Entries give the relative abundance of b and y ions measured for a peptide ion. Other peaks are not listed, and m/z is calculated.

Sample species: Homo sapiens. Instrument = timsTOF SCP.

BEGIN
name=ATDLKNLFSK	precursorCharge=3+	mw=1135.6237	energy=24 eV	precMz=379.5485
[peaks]
• 234.145 48% (y2)
• 288.119 39% (b3)
• 381.213 85% (y3)
• 425.263 100% (y7²⁺)
• 482.777 52% (y8²⁺)
• 494.297 21% (y4)
• 608.340 43% (y5)
• 643.341 51% (b6)
• 736.435 58% (y6)
END

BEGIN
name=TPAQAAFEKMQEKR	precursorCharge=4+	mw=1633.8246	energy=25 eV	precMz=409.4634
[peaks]
• 270.145 88% (b3)
• 303.214 70% (y2)
• 398.203 59% (b4)
• 410.229 69% (y6²⁺)
• 469.241 37% (b5)
• 474.750 23% (y7²⁺)
• 548.284 54% (y8²⁺)
• 560.315 48% (y4)
• 583.803 100% (y9²⁺)
• 691.356 36% (y5)
• 718.869 59% (y12²⁺)
• 819.451 24% (y6)
END

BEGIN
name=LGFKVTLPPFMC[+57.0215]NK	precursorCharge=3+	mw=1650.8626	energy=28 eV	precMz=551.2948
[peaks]
• 318.181 31% (b3)
• 398.678 51% (y6²⁺)
• 421.186 37% (y3)
• 446.276 36% (b4)
• 447.204 100% (y7²⁺)
• 545.345 32% (b5)
• 552.227 35% (y4)
• 646.392 42% (b6)
• 699.295 33% (y5)
• 759.476 21% (b7)
• 796.348 37% (y6)
• 893.401 6% (y7)
END

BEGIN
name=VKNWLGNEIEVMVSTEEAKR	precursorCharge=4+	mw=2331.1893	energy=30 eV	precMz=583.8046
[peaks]
• 342.214 100% (b3)
• 349.703 64% (b6²⁺)
• 460.246 57% (y8²⁺)
• 503.294 41% (y4)
• 525.766 39% (y9²⁺)
• 632.336 36% (y5)
• 639.822 42% (y11²⁺)
• 733.384 26% (y6)
• 812.441 38% (b7)
• 820.416 32% (y7)
• 919.484 6% (y8)
• 941.484 14% (b8)
• 1149.593 15% (y10)
END

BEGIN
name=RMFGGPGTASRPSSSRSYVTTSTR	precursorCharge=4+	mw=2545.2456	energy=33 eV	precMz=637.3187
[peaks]
• 276.167 76% (y2)
• 352.171 45% (b7²⁺)
• 402.695 61% (b8²⁺)
• 464.246 37% (y4)
• 549.260 97% (b5)
• 559.780 74% (b11²⁺)
• 565.294 36% (y5)
• 622.815 37% (y11²⁺)
• 664.362 42% (y6)
• 695.338 56% (b14²⁺)
• 703.334 35% (b7)
• 714.857 100% (y13²⁺)
• 804.382 43% (b8)
• 827.426 18% (y7)
• 914.458 23% (y8)
END

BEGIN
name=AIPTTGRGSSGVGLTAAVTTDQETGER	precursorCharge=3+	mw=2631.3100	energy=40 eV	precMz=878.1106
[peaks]
• 304.162 37% (y2)
• 361.183 47% (y3)
• 462.231 73% (y4)
• 541.298 100% (b6)
• 568.265 35% (y10²⁺)
• 571.302 61% (b13²⁺)
• 591.273 39% (y5)
• 678.367 22% (b15²⁺)
• 689.826 51% (y13²⁺)
• 713.886 48% (b16²⁺)
• 719.332 40% (y6)
• 749.405 46% (b17²⁺)
• 798.939 73% (b18²⁺)
• 834.359 39% (y7)
• 935.406 62% (y8)
• 1036.454 40% (y9)
• 1141.596 42% (b13)
END

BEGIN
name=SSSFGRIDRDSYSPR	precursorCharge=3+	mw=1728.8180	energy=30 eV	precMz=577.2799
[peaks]
• 272.172 31% (y2)
• 305.153 28% (y5²⁺)
• 359.204 46% (y3)
• 409.172 49% (b4)
• 440.717 94% (y7²⁺)
• 466.193 47% (b5)
• 498.231 36% (y8²⁺)
• 503.757 67% (b9²⁺)
• 522.267 50% (y4)
• 554.773 54% (y9²⁺)
• 561.270 100% (b10²⁺)
• 609.299 56% (y5)
• 622.294 45% (b6)
• 661.334 34% (y11²⁺)
• 724.326 48% (y6)
• 729.834 63% (b13²⁺)
• 734.868 41% (y12²⁺)
• 821.900 76% (y14²⁺)
• 850.405 8% (b8)
END

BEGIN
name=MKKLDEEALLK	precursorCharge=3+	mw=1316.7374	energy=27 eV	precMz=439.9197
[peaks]
• 260.197 100% (y2)
• 373.281 15% (y3)
• 388.238 24% (b3)
• 444.318 28% (y4)
• 465.761 50% (y8²⁺)
• 473.239 39% (b8²⁺)
• 501.322 59% (b4)
• 529.781 31% (b9²⁺)
• 529.808 86% (y9²⁺)
• 573.361 30% (y5)
• 593.856 62% (y10²⁺)
• 616.349 17% (b5)
• 702.403 46% (y6)
• 745.391 29% (b6)
• 817.430 22% (y7)
• 874.434 27% (b7)
• 945.471 30% (b8)
• 1058.609 16% (y9)
END

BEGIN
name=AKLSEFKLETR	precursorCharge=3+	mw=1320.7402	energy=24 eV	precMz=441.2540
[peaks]
• 276.167 26% (y2)
• 323.698 34% (y5²⁺)
• 397.232 35% (y6²⁺)
• 405.209 51% (y3)
• 461.753 28% (y7²⁺)
• 505.269 34% (y8²⁺)
• 518.293 100% (y4)
• 529.298 33% (b5)
• 561.811 87% (y9²⁺)
• 625.859 22% (y10²⁺)
• 646.388 84% (y5)
• 676.366 34% (b6)
• 793.457 26% (y6)
• 804.461 22% (b7)
• 917.545 21% (b8)
• 922.499 30% (y7)
END

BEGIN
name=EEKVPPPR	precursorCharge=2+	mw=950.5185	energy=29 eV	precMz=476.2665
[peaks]
• 272.172 15% (y2)
• 369.224 49% (y3)
• 387.187 17% (b3)
• 565.346 100% (y5)
• 583.309 11% (b5)
END

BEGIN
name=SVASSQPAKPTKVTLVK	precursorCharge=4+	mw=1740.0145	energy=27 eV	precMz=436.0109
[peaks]
• 246.181 100% (y2)
• 443.292 71% (y8²⁺)
• 460.313 50% (y4)
• 559.381 10% (y5)
• 591.384 94% (y11²⁺)
• 655.414 23% (y12²⁺)
• 788.524 26% (y7)
• 885.577 22% (y8)
END

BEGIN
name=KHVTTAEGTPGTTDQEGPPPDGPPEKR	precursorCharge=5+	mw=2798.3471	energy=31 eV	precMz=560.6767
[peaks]
• 266.161 30% (b2)
• 303.214 48% (y2)
• 342.195 57% (y6²⁺)
• 365.230 13% (b3)
• 399.709 27% (y7²⁺)
• 432.257 15% (y3)
• 448.235 23% (y8²⁺)
• 463.241 37% (b9²⁺)
• 496.762 100% (y9²⁺)
• 529.309 62% (y4)
• 540.278 55% (b11²⁺)
• 545.288 50% (y10²⁺)
• 567.325 31% (b5)
• 573.799 62% (y11²⁺)
• 626.362 39% (y5)
• 638.320 75% (y12²⁺)
• 638.362 42% (b6)
• 641.325 44% (b13²⁺)
• 683.383 32% (y6)
• 762.868 36% (b15²⁺)
• 767.405 43% (b7)
• 798.410 6% (y7)
• 824.426 26% (b8)
• 889.421 42% (y17²⁺)
• 895.463 24% (y8)
• 925.474 32% (b9)
• 992.516 58% (y9)
• 1001.479 24% (b20²⁺)
• 1089.569 37% (y10)
• 1167.546 36% (y23²⁺)
END

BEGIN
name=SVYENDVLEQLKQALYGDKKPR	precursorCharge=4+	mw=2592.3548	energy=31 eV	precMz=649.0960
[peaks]
• 264.684 77% (y4²⁺)
• 350.171 41% (b3)
• 400.267 55% (y3)
• 432.240 100% (y7²⁺)
• 528.362 30% (y4)
• 593.257 42% (b5)
• 643.389 77% (y5)
• 700.410 33% (y6)
• 708.920 59% (y12²⁺)
• 772.949 39% (y13²⁺)
• 837.470 53% (y14²⁺)
• 863.473 17% (y7)
• 894.012 42% (y15²⁺)
• 976.557 19% (y8)
• 1047.595 45% (y9)
• 1303.748 20% (y11)
END